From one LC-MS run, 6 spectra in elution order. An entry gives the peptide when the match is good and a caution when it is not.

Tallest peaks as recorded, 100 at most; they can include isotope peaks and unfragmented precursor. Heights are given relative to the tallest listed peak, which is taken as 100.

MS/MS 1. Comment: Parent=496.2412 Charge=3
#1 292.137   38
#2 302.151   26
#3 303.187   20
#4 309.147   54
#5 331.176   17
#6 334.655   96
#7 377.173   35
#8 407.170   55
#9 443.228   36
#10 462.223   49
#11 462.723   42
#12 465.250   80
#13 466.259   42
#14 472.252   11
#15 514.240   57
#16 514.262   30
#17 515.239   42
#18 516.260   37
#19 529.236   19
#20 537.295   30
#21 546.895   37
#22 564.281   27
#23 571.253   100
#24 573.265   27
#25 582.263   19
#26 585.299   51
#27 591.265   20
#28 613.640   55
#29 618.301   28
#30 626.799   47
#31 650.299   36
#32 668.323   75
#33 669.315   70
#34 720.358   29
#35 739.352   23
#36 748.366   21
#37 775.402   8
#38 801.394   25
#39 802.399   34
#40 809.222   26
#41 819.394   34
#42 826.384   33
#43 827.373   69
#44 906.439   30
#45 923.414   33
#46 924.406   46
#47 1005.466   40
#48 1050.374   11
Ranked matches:
- YVT(-h2o)FAPSAPGHDSR (85%)
Peak identities: y5+ at 571.253; y6++ at 334.655; y6+ at 668.323; y4+ at 514.240; int. PGHD at 407.170; y9++ at 462.223; y9++ isotope at 462.723; y6-H2O+ at 650.299; y3+ at 377.173; b8+ at 819.394; y8+ at 826.384; y9+ at 923.414; b5+ at 564.281; int. T(-h2o)FA at 302.151; b8-H2O+ at 801.394; y7+ at 739.352; b7+ at 748.366

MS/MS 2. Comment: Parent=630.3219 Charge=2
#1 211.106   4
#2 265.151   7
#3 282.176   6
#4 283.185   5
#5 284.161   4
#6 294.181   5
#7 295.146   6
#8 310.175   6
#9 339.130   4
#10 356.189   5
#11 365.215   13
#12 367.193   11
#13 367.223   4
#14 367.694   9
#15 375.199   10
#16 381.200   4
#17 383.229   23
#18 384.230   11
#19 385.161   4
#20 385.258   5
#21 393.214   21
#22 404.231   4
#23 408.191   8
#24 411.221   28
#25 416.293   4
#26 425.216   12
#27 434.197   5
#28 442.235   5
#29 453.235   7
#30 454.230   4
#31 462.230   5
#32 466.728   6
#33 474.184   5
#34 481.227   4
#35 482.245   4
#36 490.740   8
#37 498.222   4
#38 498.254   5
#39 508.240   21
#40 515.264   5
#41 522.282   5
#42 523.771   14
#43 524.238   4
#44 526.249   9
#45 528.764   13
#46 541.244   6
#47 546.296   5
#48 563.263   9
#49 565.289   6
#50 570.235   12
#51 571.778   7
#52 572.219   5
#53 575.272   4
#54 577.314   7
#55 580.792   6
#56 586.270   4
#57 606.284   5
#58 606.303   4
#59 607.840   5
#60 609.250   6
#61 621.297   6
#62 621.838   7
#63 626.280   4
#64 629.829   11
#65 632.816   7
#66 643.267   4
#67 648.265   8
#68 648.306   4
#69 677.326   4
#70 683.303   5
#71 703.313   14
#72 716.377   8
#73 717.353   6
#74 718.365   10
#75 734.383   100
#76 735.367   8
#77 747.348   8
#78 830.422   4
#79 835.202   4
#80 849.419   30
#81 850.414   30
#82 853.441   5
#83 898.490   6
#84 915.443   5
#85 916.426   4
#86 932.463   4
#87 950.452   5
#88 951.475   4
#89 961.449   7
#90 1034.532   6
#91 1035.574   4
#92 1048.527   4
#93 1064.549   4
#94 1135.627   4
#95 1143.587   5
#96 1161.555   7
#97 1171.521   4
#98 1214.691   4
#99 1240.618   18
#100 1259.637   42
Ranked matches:
- VN(-nh3)LTDPGVNGYK (40%)
Peak identities: y7+ at 734.383; y8+ at 849.419; b4+ at 411.221; a4+ at 383.229; b5-H2O+ at 508.240; b4-H2O+ at 393.214; y10-NH3++ at 523.771; y8++ at 425.216; a4+ isotope at 384.230; y3+ at 367.193; b5+ at 526.249; y11-H2O++ at 571.778; a3+ at 282.176; y9-H2O++ at 466.728; y11++ at 580.792; y7-NH3+ at 717.353; b3+ at 310.175; a5+ at 498.254; b10+ at 950.452; b6-NH3+ at 606.284; b10-H2O+ at 932.463

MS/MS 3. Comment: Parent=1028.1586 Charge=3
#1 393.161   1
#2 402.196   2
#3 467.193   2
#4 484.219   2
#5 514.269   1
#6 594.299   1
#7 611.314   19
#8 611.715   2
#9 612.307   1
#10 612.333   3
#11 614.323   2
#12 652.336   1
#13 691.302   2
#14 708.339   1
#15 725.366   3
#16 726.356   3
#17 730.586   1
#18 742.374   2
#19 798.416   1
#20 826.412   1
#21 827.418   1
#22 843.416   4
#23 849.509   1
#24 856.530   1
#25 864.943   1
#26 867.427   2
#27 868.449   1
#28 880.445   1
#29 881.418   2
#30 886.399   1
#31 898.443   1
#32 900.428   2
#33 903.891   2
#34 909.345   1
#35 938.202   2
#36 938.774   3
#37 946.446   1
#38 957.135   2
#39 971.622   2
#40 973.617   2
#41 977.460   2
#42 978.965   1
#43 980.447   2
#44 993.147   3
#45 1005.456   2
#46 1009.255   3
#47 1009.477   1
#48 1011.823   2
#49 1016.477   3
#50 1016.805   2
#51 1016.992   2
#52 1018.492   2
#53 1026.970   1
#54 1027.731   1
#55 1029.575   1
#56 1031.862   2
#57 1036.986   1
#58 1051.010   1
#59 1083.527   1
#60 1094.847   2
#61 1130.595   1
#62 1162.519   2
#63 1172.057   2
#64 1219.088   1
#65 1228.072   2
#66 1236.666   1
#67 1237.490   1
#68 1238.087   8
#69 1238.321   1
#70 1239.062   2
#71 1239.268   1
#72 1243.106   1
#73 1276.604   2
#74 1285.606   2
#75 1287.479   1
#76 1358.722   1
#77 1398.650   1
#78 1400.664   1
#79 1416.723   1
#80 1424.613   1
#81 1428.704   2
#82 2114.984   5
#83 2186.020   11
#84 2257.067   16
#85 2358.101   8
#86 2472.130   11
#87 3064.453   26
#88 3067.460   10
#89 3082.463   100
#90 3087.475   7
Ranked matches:
- TTAQIHTNYRDGLDVNSNNAATNPN(-nh3)GVNK (15%)
- TTAQIHTNYRDGLDVNSNNAATNPNGVN(-nh3)K (15%)
- TTAQIHTNYRDGLDVNSNNAATN(-nh3)PNGVNK (5%)
The site of the modification is ambiguous.
Peak identities, assuming the first: p+ at 3082.463; y6+ at 611.314; b21+ at 2257.067; b23+ at 2472.130; b20+ at 2186.020; b22+ at 2358.101; b19+ at 2114.984; b15++ at 843.416; y7+ at 725.366; b16++ at 900.428; y20-NH3++ at 1018.492; b23-NH3++ at 1228.072; b4+ at 402.196; b8+ at 867.427; b24-NH3++ at 1276.604; b6+ at 652.336; y7-NH3+ at 708.339; y5+ at 514.269; y8+ at 826.412; y8+ isotope at 827.418

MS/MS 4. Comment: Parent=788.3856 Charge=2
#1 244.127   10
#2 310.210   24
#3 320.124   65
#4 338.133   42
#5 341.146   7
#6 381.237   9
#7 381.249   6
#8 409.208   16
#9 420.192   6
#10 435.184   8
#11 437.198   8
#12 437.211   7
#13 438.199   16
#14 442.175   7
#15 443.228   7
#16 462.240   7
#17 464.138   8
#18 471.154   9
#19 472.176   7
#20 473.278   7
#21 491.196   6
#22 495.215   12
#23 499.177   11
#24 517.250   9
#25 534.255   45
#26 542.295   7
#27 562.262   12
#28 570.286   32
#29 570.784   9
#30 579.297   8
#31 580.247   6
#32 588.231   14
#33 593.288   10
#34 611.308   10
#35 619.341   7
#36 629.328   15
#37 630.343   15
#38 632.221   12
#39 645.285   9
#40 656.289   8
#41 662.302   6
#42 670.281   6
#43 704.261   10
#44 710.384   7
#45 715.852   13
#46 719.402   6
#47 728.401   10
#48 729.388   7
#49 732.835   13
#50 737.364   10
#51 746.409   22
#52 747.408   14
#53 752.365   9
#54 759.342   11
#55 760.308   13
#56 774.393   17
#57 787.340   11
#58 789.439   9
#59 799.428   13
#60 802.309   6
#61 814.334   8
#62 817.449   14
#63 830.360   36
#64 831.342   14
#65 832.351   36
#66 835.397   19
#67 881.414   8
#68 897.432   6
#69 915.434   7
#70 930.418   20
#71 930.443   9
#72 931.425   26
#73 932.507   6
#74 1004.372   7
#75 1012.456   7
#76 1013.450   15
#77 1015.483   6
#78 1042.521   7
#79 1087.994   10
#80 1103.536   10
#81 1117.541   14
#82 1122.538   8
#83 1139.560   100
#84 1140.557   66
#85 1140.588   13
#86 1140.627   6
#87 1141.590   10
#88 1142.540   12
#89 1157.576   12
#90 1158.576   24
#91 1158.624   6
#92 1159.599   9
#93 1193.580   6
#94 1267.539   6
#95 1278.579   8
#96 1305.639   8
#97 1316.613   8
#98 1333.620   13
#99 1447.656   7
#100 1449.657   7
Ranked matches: unidentified

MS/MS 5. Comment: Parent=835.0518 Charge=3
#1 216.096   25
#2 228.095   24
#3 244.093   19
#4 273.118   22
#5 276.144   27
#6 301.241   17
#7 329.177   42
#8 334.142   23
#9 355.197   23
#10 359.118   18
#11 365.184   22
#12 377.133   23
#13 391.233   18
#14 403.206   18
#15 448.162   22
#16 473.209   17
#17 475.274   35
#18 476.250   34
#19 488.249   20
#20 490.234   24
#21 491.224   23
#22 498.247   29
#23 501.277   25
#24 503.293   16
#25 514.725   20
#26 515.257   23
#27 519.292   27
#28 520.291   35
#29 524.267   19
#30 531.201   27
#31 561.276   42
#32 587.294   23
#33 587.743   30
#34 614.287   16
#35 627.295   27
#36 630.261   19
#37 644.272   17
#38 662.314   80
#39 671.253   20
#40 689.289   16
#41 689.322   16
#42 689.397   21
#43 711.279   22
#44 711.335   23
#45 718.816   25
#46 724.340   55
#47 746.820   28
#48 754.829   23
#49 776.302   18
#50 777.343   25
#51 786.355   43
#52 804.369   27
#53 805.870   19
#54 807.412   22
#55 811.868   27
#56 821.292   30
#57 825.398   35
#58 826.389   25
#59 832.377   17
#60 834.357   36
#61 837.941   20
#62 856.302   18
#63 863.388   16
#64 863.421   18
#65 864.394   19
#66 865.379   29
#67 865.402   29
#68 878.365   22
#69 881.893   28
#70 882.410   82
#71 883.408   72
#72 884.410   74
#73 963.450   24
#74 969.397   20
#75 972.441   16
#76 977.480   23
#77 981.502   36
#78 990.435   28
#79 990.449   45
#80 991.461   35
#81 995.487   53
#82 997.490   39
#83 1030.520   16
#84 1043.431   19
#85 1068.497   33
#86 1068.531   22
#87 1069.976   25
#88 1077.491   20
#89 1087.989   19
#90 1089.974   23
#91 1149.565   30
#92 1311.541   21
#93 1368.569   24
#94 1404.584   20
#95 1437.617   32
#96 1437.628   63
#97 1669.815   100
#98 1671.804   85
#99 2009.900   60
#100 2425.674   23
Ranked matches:
- TNIFADDNVSSSN(deam)AALGTYASNNR (85%)
- TNIFADDNVSSSNAALGTYASNNR via the M+1 peak (5%)
The extra dalton could be deamidation or an isotope peak.
Peak identities, assuming the first: y8+ at 882.410; b6+ at 662.314; y8+ 2nd isotope at 884.410; y8+ isotope at 883.408; y20-H2O+ at 2009.900; y6+ at 724.340; y9+ at 995.487; b9+ at 990.449; b3+ at 329.177; y5+ at 561.276; y7+ at 825.398; b9+ isotope at 991.461; b4+ at 476.250; b14+ at 1437.617; y9++ at 498.247; y8-NH3+ at 865.379; b2+ at 216.096; b7+ at 777.343; y4+ at 490.234; int. FAD at 334.142; int. SSSN(deam) at 377.133; y9-H2O+ at 977.480; int. ASN at 273.118; b10+ at 1077.491; y8-H2O+ at 864.394; y21++ at 1087.989; y3+ at 403.206; y4-NH3+ at 473.209; b9-H2O+ at 972.441

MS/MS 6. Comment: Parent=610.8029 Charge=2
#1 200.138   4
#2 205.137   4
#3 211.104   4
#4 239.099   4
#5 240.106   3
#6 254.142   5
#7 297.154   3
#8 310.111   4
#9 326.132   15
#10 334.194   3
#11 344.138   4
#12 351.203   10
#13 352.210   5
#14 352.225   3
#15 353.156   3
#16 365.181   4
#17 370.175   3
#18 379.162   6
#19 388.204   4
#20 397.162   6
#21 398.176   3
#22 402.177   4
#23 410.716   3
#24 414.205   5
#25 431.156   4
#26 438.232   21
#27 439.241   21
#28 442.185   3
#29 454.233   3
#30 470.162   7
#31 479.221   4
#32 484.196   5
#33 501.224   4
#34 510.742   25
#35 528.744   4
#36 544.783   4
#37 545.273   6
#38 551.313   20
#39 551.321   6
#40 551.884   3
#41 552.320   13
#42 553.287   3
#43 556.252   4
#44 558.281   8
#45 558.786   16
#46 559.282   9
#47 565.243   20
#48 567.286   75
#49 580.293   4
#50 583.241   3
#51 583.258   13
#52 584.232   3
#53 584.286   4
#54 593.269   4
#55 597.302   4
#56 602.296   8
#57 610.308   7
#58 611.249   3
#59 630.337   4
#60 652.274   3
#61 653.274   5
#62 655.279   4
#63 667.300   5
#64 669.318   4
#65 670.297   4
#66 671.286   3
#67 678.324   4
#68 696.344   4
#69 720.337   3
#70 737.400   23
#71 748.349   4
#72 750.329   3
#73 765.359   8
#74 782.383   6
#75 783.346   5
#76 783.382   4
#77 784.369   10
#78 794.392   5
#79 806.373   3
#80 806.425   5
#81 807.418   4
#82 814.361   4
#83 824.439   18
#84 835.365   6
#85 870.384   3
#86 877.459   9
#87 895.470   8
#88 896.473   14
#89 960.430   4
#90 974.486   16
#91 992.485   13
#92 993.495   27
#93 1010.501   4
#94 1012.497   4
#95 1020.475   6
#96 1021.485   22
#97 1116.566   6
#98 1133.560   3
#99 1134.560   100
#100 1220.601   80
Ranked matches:
- N(-nh3)IDASWLSFGK (75%)
Peak identities: p+ at 1220.601; y6+ at 737.400; y4+ at 438.232; y8-H2O++ at 439.241; y7+ at 824.439; b3+ at 326.132; y9-H2O+ at 992.485; y3+ at 351.203; y8-H2O+ at 877.459; y8+ at 895.470; p-NH3++ at 602.296; b7-H2O+ at 765.359; y5+ at 551.321; b4-H2O+ at 379.162; b5+ at 484.196; y3+ isotope at 352.210; y7-H2O+ at 806.425; y9+ at 1010.501; b2+ at 211.104; y7-NH3+ at 807.418; b6+ at 670.297; y10-H2O++ at 553.287; b6-H2O+ at 652.274; b8+ at 870.384

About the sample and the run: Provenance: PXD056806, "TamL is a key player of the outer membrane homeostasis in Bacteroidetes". Origin (species): Flavobacterium johnsoniae. The study asks what the TamA-like lipoprotein TamL does in the Bacteroidota Flavobacterium johnsoniae, using an IPTG-controlled TamL depletion strain. Cells were grown with IPTG (TamL expressed) or without it (TamL depleted), and outer membrane fractions and outer membrane vesicles were compared by label-free proteomics, with lipidomics and pull-downs as further analyses. The peptides come from proteins digested with trypsin. Acquisition instrument: timsTOF Pro.